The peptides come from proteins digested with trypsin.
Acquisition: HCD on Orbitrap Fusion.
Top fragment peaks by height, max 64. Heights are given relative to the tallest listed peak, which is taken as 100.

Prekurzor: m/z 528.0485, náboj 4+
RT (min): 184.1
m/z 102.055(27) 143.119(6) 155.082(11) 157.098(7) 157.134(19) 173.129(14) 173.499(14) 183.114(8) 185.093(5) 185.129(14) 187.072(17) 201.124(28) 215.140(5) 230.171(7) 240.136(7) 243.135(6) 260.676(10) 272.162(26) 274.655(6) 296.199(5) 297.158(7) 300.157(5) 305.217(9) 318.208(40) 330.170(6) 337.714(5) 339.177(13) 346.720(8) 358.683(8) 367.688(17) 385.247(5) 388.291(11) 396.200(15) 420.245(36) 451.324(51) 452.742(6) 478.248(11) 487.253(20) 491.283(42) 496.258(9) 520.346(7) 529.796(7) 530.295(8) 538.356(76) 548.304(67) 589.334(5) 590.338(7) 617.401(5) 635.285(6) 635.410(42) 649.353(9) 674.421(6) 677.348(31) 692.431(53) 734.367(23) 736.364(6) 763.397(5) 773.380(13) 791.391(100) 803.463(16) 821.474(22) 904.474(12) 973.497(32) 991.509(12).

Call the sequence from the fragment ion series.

Precursor neutral mass is 2108.165 Da (m/z 528.0485, charge state 4+).

y ions, from the C-terminus, starting at water plus a proton (19.018):
y1 451.324: +432.306 = K(+304.21)
y2 538.356: +87.032 = S
y3 635.410: +97.054 = P
y4 692.431: +57.021 = G
y5 821.474: +129.043 = E
End of the y ladder to MH+: 1287.70 = unidentified residues

Reading the b ions from the N-terminus, with a proton (1.007) as the start:
b1 420.245: +419.238 = D with the terminal +304.21
b2 491.283: +71.038 = A
b3 548.304: +57.021 = G
b4 677.348: +129.044 = E
b5 734.367: +57.019 = G
b6 791.391: +57.024 = G
b7 904.474: +113.083 = L/I
b8 991.509: +87.035 = S

Between the cleavages of b 991.509 and y 821.474, by the precursor mass: 297.20 = unidentified residues

The steps fix [TMTpro]-DAGEGGLS{297.20}EGPSK[TMTpro], where a mass stands for residues that they leave open. Each L may be isoleucine.

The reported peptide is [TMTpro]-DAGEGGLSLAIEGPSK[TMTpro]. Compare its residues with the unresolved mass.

297.20 = LAI (calculated 297.205)
Total: 2108.161 Da calculated, 2108.165 Da from the precursor.

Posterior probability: 0.99
Labelled peaks:
- 102.055: immonium E
- 155.082: internal-GP
- 157.098: internal-PS-CO
- 157.134: internal-LA-CO
- 173.129: internal-LS-CO
- 183.114: internal-LS-H2O
- 185.093: internal-PS
- 185.129: internal-LA
- 187.072: internal-GE
- 201.124: internal-LS
- 215.140: internal-IE-CO
- 243.135: internal-IE
- 260.676: y2-H2O^2
- 272.162: internal-SLA
- 300.157: internal-IEG
- 305.217: intact tag
- 318.208: y3^2
- 337.714: y4-H2O^2
- 346.720: y4^2
- 385.247: internal-LSLA
- 420.245: b1
- 451.324: y1
- 491.283: b2
- 520.346: y2-H2O
- 530.295: b3-H2O
- 538.356: y2
- 548.304: b3
- 617.401: y3-H2O
- 635.410: y3
- 649.353: a4
- 674.421: y4-H2O
- 677.348: b4
- 692.431: y4
- 734.367: b5
- 763.397: a6
- 773.380: b6-H2O
- 791.391: b6
- 803.463: y5-H2O
- 821.474: y5
- 904.474: b7
- 973.497: b8-H2O
- 991.509: b8